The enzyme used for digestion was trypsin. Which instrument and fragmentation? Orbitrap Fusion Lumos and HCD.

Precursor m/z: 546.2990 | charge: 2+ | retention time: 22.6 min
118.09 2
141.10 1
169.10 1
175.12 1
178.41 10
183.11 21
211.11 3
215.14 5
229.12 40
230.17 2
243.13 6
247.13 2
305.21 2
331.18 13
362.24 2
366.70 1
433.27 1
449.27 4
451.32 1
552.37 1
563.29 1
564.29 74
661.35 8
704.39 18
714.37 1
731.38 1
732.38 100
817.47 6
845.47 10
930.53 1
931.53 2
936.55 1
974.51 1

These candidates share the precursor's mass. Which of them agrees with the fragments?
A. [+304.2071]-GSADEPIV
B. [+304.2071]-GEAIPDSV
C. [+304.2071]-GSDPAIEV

C

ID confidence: firm, 99%
Assignments:
ion	m/z
y(1)	118.09
PA-CO internal	141.10
PA internal	169.10
IE-CO internal	215.14
y(2)-H2O	229.12
IE internal	243.13
y(2)	247.13
cleaved tag	305.21
b(1)	362.24
b(2)	449.27
b(3)	564.29
b(4)	661.35
a(5)	704.39
b(5)-H2O	714.37
b(5)	732.38
a(6)	817.47
b(6)	845.47
b(7)	974.51